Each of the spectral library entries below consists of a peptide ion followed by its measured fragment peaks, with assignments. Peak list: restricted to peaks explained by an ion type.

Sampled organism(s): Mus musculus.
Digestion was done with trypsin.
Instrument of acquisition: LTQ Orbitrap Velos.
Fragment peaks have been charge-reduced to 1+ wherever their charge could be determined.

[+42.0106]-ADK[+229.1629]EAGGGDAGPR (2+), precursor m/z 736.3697
158.093,29 (y1-17) | 175.119,40 (y1) | 230.171,117 (cleaved tag) | 255.146,169 (y2-17) | 272.172,33 (y2) |
312.168,129 (y3-17) | 383.203,30 (y4-17) | 400.232,772 (y4) | 586.343,36 (b3) | 679.853,43 (y12^2) |
686.320,35 (y8) | 715.384,85 (b4) | 757.359,80 (y9) | 786.425,51 (b5) | 843.446,38 (b6) |
886.412,42 (y10) | 957.494,22 (b8) | 1072.514,431 (b9) | 1143.554,61 (b10) | 1200.577,106 (b11) |
1243.664,183 (y11) | 1471.741,1000 (parent)
Match confidence: 0.99

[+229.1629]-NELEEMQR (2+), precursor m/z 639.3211
101.071,149 (imm. Q) | 102.055,489 (imm. E) | 104.053,253 (imm. M) | 112.087,188 (imm. R-17) | 158.093,142 (y1-17) |
175.119,899 (y1) | 230.171,575 (cleaved tag) | 259.092,132 (int EE) | 286.152,193 (y2-17) | 303.179,90 (y2) |
316.217,99 (a1) | 344.212,225 (b1) | 417.190,102 (y3-17) | 434.219,272 (y3) | 445.263,118 (a2) |
473.256,601 (b2) | 563.257,234 (y4) | 586.341,355 (b3) | 687.386,98 (a4) | 715.386,693 (b4) |
805.391,253 (y6) | 816.430,189 (a5) | 844.429,791 (b5) | 934.431,100 (y7) | 975.461,189 (b6) |
1277.638,1000 (parent)
Match confidence: 0.99

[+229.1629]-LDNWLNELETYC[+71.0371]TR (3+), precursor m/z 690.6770
159.092,363 (imm. W) | 175.118,81 (y1) | 258.156,532 (y2-18) | 458.280,156 (b2) | 572.324,397 (b3) |
714.323,203 (y5) | 758.402,1000 (b4) | 825.349,160 (y6-18) | 843.367,390 (y6) | 871.487,212 (b5) |
985.534,116 (b6) | 1114.576,132 (b7) | 1199.534,265 (y9)
Match confidence: 0.99

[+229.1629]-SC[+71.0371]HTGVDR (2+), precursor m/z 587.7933
110.071,96 (imm. H) | 112.087,40 (imm. R-17) | 158.093,43 (y1-17) | 175.119,534 (y1) | 230.170,221 (cleaved tag) |
273.118,38 (y2-17) | 289.210,31 (a1) | 317.202,64 (b1) | 365.183,47 (b4^2) | 443.226,39 (b6^2) |
463.252,46 (a2) | 491.249,70 (b2) | 500.741,51 (b7^2) | 547.282,57 (y5) | 600.313,34 (a3) |
628.309,90 (b3) | 729.363,38 (b4) | 768.364,43 (b5-18) | 786.376,97 (b5) | 858.391,34 (y7) |
1000.468,200 (b7) | 1174.586,1000 (parent)
Match confidence: 0.99

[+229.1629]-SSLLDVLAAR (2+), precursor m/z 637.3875
112.088,32 (imm. R-17) | 158.093,59 (y1-17) | 175.120,256 (y1) | 229.132,69 (y2-17) | 230.171,288 (cleaved tag) |
289.207,52 (a1) | 300.167,44 (y3-17) | 317.203,78 (b1) | 404.237,57 (b2) | 517.321,93 (b3) |
529.349,374 (y5) | 630.406,61 (b4) | 644.375,30 (y6) | 745.434,534 (b5) | 757.458,46 (y7) |
844.499,245 (b6) | 957.586,178 (b7) | 1028.632,30 (b8) | 1273.771,1000 (parent)
Match confidence: 0.99

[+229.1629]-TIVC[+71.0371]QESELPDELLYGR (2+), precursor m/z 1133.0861
175.120,295 (y1) | 213.087,119 (int PD) | 230.171,570 (cleaved tag) | 303.223,220 (a1) | 331.219,1000 (b1) |
342.132,301 (int PDE) | 378.182,110 (y3-17) | 395.204,122 (y3) | 416.308,175 (a2) | 426.295,130 (b2-18) |
444.303,707 (b2) | 543.372,619 (b3) | 621.371,219 (y5) | 689.422,115 (a4) | 717.427,140 (b4) |
750.418,841 (y6) | 845.470,159 (b5) | 962.502,256 (y8) | 974.511,130 (b6) | 1075.572,146 (y9) |
1190.583,172 (b8) | 1291.655,154 (y11) | 1722.820,133 (y14) | 1821.874,135 (y15) | 2265.165,333 (parent)
Match confidence: 0.99